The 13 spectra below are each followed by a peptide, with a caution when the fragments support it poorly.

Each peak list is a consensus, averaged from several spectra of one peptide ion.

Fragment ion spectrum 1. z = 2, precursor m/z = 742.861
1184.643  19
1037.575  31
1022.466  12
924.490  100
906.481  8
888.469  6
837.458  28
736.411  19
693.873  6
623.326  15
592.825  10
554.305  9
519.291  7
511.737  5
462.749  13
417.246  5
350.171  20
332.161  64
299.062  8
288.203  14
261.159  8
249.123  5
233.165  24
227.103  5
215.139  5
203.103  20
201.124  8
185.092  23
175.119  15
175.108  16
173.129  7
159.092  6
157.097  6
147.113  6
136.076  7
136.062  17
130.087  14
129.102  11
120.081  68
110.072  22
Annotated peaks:
* 110.07 = imm. H
* 120.08 = imm. F
* 173.13 = internal IS-CO
* 175.11 = a2
* 175.12 = y1
* 185.09 = b2-H2O
* 201.12 = internal IS
* 203.10 = b2
* 215.14 = internal TI
* 233.17 = internal FI-CO
* 249.12 = internal TF
* 261.16 = internal FI
* 288.20 = y2
* 332.16 = b3-H2O
* 350.17 = b3
* 417.25 = y3
* 462.75 = y8-H3PO4²⁺
* 511.74 = y8²⁺
* 519.29 = y9-H3PO4²⁺
* 554.31 = y4
* 592.83 = y10-H3PO4²⁺
* 623.33 = y5-H3PO4
* 693.87 = precursor-H3PO4²⁺
* 736.41 = y6-H3PO4
* 837.46 = y7-H3PO4
* 924.49 = y8-H3PO4
* 1022.47 = y8
* 1037.58 = y9-H3PO4
* 1184.64 = y10-H3PO4
Call: TTFISTIS[Phospho]HELR
Match confidence: 0.98
Mods: phosphorylation on S8; Explained intensity: 86%; Protein match: Aerobic respiration control sensor protein ArcB (arcB, P0AEC3); Protein's organism: Escherichia coli

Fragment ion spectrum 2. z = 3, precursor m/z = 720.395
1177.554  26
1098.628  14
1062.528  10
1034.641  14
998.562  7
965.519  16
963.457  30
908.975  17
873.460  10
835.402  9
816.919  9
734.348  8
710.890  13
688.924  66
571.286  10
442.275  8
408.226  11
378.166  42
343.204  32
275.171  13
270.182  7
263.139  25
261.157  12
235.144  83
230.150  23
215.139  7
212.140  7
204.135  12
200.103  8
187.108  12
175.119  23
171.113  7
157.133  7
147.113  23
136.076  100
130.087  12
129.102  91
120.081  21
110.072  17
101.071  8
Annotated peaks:
* 101.07 = imm. Q
* 129.10 = y1-H2O
* 130.09 = y1-NH3
* 136.08 = imm. Y
* 147.11 = y1
* 187.11 = y2-NH3
* 204.14 = y2
* 212.14 = b2-H2O
* 230.15 = b2
* 275.17 = y3
* 442.28 = y8²⁺
* 816.92 = y14²⁺
* 873.46 = y15²⁺
* 908.98 = y16²⁺
* 965.52 = y17²⁺
* 998.56 = y9
Call: TKIALDQDYIDERLPIAGK
Match confidence: 0.99
Mods: none; Explained intensity: 42%

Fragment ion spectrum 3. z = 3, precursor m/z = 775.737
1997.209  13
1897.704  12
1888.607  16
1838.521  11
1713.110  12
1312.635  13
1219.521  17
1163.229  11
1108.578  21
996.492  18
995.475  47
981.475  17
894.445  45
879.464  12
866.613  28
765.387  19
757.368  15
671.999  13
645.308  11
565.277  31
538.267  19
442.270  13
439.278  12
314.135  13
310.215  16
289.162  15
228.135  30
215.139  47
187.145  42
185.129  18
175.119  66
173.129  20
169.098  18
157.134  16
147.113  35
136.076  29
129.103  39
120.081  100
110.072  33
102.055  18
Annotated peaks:
* 102.06 = imm. E
* 120.08 = imm. F
* 175.12 = y1
* 187.15 = a2
* 215.14 = b2
* 289.16 = y2
* 310.22 = b3-H2O
* 565.28 = y4
* 765.39 = y6
* 894.45 = y7
* 995.48 = y8
* 996.49 = y8 iso1
* 1108.58 = y9
* 1312.64 = y11
Call: TLLN[Deamidated]LVAEGTGFITETVFENR
Match confidence: 0.90
Mods: deamidation on N4; Explained intensity: 51%; Protein match: UDP-N-acetylglucosamine 1-carboxyvinyltransferase (murA, P0A749); Protein's organism: Escherichia coli

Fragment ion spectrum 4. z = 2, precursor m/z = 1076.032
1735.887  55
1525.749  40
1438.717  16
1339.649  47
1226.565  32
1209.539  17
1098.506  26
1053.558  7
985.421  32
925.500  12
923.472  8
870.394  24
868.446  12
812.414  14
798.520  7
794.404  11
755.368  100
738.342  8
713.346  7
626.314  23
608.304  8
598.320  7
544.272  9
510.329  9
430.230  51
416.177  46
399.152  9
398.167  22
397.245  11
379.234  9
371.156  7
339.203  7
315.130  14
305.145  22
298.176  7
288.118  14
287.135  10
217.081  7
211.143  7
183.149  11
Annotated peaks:
* 183.15 = internal PI-CO
* 211.14 = internal PI
* 217.08 = b2
* 288.12 = b3
* 298.18 = internal PIS
* 315.13 = internal N[Deamidated]AQ
* 339.20 = internal QPI
* 397.25 = internal PISV
* 398.17 = b4-H2O
* 399.15 = b4-NH3
* 416.18 = b4
* 430.23 = y4
* 510.33 = internal PISVI
* 544.27 = y5
* 598.32 = a6
* 608.30 = b6-H2O
* 626.31 = b6
* 713.35 = b7
* 738.34 = y7-NH3
* 755.37 = y7
* 794.40 = b8-H2O
* 812.41 = b8
* 868.45 = y16²⁺
* 870.39 = y8
* 923.47 = y17-H2O²⁺
* 925.50 = b9
* 985.42 = y9
* 1053.56 = b10
* 1098.51 = y10
* 1209.54 = y11-NH3
* 1226.57 = y11
* 1339.65 = y12
* 1438.72 = y13
* 1525.75 = y14
* 1735.89 = y16
Call: TN[Deamidated]AQPISVIQIDDPNNPGEK
Match confidence: 0.99
Mods: deamidation on N2; Explained intensity: 93%; Protein match: Uncharacterized protein YebY (yebY, P64506); Protein's organism: Escherichia coli

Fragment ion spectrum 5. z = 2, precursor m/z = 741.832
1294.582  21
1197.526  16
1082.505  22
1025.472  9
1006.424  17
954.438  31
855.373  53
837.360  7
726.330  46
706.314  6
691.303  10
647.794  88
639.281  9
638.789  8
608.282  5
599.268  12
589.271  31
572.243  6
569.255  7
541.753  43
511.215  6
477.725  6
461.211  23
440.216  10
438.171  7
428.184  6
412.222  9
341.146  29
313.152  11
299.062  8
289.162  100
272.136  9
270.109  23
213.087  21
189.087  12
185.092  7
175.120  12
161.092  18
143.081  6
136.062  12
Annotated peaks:
* 161.09 = a2
* 175.12 = y1
* 185.09 = internal SP
* 189.09 = b2
* 213.09 = internal PD
* 270.11 = internal PDG
* 272.14 = y2-NH3
* 289.16 = y2
* 341.15 = internal PDGA
* 438.17 = internal HQGD
* 440.22 = internal PDGAV
* 461.21 = y4
* 477.73 = y8²⁺
* 511.22 = b6-H2O
* 541.75 = y10²⁺
* 569.26 = internal PDGAVE
* 572.24 = y5-NH3
* 589.27 = y5
* 599.27 = y11²⁺
* 638.79 = y12-H2O²⁺
* 639.28 = y12-NH3²⁺
* 647.79 = y12²⁺
* 691.30 = y13²⁺
* 726.33 = y6
* 837.36 = y7-H2O
* 855.37 = y7
* 954.44 = y8
* 1025.47 = y9
* 1082.51 = y10
* 1197.53 = y11
* 1294.58 = y12
Call: TSPDGAVEHQGDNR
Match confidence: 0.99
Mods: none; Explained intensity: 90%

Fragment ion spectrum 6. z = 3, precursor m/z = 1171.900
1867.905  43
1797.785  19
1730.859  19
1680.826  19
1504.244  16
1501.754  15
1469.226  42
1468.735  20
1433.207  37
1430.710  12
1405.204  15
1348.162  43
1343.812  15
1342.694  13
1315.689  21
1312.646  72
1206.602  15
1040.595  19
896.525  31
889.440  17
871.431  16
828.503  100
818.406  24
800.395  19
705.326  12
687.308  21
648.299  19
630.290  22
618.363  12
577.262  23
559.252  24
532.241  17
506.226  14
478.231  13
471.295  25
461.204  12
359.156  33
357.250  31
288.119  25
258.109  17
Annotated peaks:
* 258.11 = internal GEA
* 288.12 = b3
* 357.25 = y3
* 359.16 = b4
* 471.30 = y4
* 478.23 = a5
* 506.23 = b5
* 559.25 = b6-H2O
* 577.26 = b6
* 618.36 = y5
* 630.29 = b7-H2O
* 648.30 = b7
* 687.31 = b8-H2O
* 705.33 = b8
* 800.40 = b9-H2O
* 818.41 = b9
* 828.50 = y7
* 871.43 = b10-H2O
* 889.44 = b10
* 1040.60 = y9
* 1315.69 = y12
* 1405.20 = y26²⁺
* 1430.71 = y13
* 1469.23 = y28²⁺
* 1501.75 = y14
Call: TGEAFAAGLAPDC[Carbamidomethyl]AITVHTQ[Deamidated]ADTSSPDPLFNPLK
Match confidence: 0.90
Mods: carbamidomethylation on C13 and deamidation on Q20; Explained intensity: 60%; Protein match: Phytase AppA (appA, P07102); Protein's organism: Escherichia coli

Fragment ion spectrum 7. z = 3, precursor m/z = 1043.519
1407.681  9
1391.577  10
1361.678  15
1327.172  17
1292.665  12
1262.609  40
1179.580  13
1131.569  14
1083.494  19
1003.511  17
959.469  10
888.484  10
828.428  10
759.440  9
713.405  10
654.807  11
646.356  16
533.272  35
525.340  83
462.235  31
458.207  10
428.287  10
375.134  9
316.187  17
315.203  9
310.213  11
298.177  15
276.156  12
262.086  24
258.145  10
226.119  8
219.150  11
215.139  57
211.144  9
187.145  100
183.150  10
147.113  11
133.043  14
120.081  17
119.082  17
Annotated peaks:
* 120.08 = imm. F
* 133.04 = imm. C(cam)
* 147.11 = y1
* 183.15 = internal PI-CO
* 187.15 = a2
* 211.14 = internal PI
* 215.14 = b2
* 258.15 = y2-H2O
* 262.09 = internal TC[Carbamidomethyl]
* 276.16 = y2
* 298.18 = b3-H2O
* 310.21 = internal PIV
* 316.19 = b3
* 375.13 = internal MQD
* 458.21 = b4-H2O
* 462.24 = y3
* 533.27 = y4
* 646.36 = y5
* 759.44 = y6
* 888.48 = y7
* 1003.51 = y8
* 1131.57 = y9
* 1262.61 = y10
* 1327.17 = y23²⁺
* 1361.68 = y11
Call: TLTC[Carbamidomethyl]PIVLFHGDADNLVMQDELLAWEK
Match confidence: 0.99
Mods: carbamidomethylation on C4; Explained intensity: 69%

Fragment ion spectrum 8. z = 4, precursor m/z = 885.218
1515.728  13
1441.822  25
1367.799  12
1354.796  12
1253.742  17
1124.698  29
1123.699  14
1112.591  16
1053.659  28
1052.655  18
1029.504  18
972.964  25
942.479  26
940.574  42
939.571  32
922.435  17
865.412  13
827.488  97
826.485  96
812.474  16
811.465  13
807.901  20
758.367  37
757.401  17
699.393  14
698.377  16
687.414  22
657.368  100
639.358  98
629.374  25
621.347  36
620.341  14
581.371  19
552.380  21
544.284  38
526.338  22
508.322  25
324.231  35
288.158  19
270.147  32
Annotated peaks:
* 270.15 = b3-H2O
* 288.16 = b3
* 620.34 = y6
* 757.40 = y7
* 758.37 = y15²⁺
* 807.90 = y16²⁺
* 865.41 = y17²⁺
* 922.44 = y18²⁺
* 942.48 = y9
* 972.96 = y19²⁺
* 1029.50 = y20²⁺
* 1112.59 = y11
* 1367.80 = b13
* 1515.73 = y15
Call: SSLLNALLGLQKEILTNDVSDNSGLGQHTTTAAR
Match confidence: 0.90
Mods: none; Explained intensity: 24%

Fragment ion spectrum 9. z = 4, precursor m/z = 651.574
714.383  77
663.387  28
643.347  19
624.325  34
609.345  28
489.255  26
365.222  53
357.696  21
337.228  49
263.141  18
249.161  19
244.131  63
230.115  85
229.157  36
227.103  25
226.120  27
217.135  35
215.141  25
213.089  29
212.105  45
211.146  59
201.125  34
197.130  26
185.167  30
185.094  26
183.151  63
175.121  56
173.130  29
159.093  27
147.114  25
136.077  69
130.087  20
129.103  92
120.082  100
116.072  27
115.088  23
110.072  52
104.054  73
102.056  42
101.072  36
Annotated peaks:
* 102.06 = imm. E
* 104.05 = imm. M
* 175.12 = y1
* 357.70 = y6²⁺
* 714.38 = y6
Call: TDLDKLVIEMETN[Deamidated]GTIDPEEAIR
Match confidence: 0.60
Other contenders: something else (confidence 0.40)

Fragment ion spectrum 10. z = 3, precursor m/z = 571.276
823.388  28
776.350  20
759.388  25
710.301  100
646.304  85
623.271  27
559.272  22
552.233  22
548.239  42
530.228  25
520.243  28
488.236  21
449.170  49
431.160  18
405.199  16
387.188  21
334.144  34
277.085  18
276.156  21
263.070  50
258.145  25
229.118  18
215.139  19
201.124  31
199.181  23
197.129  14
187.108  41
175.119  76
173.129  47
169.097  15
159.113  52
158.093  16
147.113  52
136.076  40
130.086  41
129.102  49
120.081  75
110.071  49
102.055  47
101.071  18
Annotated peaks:
* 102.06 = imm. E
* 129.10 = y1-H2O
* 130.09 = y1-NH3
* 147.11 = y1
* 159.11 = a2
* 169.10 = b2-H2O
* 173.13 = internal IS-CO
* 187.11 = b2
* 201.12 = internal IS
* 229.12 = internal VE
* 258.15 = y2-H2O
* 263.07 = internal M[Oxidation]D
* 276.16 = y2
* 277.09 = internal M[Oxidation]E
* 334.14 = b3
* 387.19 = y3-H2O
* 405.20 = y3
* 431.16 = b4-H2O
* 449.17 = b4
* 488.24 = y4-CH4SO
* 520.24 = a5
* 530.23 = b5-H2O
* 548.24 = b5
* 552.23 = y4
* 559.27 = y5-CH4SO
* 623.27 = y5
* 646.30 = y6-CH4SO
* 710.30 = y6
* 759.39 = y7-CH4SO
* 776.35 = b7
* 823.39 = y7
Call: SVM[Oxidation]DVVELISAM[Oxidation]EEK
Match confidence: 0.99
Mods: oxidation on M3 and oxidation on M12; Explained intensity: 77%; Protein match: Large ribosomal subunit protein bL12 (rplL, P0A7K2); Protein's organism: Escherichia coli

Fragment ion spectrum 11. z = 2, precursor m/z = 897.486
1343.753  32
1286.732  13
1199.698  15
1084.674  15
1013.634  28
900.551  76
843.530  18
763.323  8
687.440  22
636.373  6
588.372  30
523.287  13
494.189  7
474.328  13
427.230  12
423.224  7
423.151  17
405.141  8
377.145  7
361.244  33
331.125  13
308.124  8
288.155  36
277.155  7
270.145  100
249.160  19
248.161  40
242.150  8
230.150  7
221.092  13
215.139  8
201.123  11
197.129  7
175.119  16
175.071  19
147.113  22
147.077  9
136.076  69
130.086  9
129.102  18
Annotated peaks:
* 129.10 = y1-H2O
* 130.09 = y1-NH3
* 136.08 = imm. Y
* 147.08 = a2
* 147.11 = y1
* 175.07 = b2
* 197.13 = internal IT-H2O
* 201.12 = internal SL
* 215.14 = internal IT
* 221.09 = internal YG
* 230.15 = y2-H2O
* 242.15 = internal ALG
* 248.16 = y2
* 249.16 = internal LY-CO
* 270.15 = b3-H2O
* 277.16 = internal LY
* 288.16 = b3
* 308.12 = internal YGS
* 331.13 = internal GSDA
* 361.24 = y3
* 423.15 = internal YGSD
* 474.33 = y4
* 588.37 = y5
* 687.44 = y6
* 763.32 = b8-H2O
* 843.53 = y8
* 900.55 = y9
* 1013.63 = y10
* 1084.67 = y11
* 1199.70 = y12
* 1286.73 = y13
* 1343.75 = y14
Call: SSLYGSDALGGVVNIITK
Match confidence: 0.99
Mods: none; Explained intensity: 91%; Protein match: Colicin I receptor (cirA, P17315); Protein's organism: Escherichia coli

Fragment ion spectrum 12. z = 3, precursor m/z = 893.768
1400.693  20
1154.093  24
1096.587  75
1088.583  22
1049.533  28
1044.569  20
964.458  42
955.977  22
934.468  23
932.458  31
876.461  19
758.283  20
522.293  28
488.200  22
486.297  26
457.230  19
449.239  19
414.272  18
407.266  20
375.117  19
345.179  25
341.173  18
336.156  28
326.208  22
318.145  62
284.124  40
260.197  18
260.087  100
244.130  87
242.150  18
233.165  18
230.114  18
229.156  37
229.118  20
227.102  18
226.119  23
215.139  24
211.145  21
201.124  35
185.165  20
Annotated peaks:
* 260.20 = y2
* 284.12 = internal PGE
* 318.15 = b3-H2O
* 336.16 = b3
* 407.27 = y3
* 449.24 = b4
* 522.29 = y4
* 932.46 = y16-CH4SO²⁺
* 964.46 = y16²⁺
Call: STFIVGFPGETEEDFQM[Oxidation]LLDFLK
Match confidence: 0.90
Mods: oxidation on M17; Explained intensity: 25%; Protein match: Ribosomal protein uS12 methylthiotransferase RimO (rimO, P0AEI4); Protein's organism: Escherichia coli

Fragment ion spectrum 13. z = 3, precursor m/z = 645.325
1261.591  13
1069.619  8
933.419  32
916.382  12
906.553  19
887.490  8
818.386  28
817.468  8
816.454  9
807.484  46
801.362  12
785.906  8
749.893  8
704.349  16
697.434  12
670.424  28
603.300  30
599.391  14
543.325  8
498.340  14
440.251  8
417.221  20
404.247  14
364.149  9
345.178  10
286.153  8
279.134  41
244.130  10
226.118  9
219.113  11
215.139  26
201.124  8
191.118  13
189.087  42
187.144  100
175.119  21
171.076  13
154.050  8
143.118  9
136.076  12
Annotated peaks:
* 175.12 = y1
* 187.14 = a2
* 215.14 = b2
* 244.13 = internal DK
* 286.15 = y2-NH3
* 345.18 = internal TDK
* 417.22 = y3
* 603.30 = y4
* 704.35 = y5
* 801.36 = y6-NH3
* 818.39 = y6
* 933.42 = y7
Call: TLTDKLTN[Deamidated]IDNTWNQR
Match confidence: 0.90
Mods: deamidation on N8; Explained intensity: 43%; Protein match: Uncharacterized protein YgiM (ygiM, P0ADT8); Protein's organism: Escherichia coli

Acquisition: Organism: Escherichia coli. The spectra were recorded with HCD fragmentation.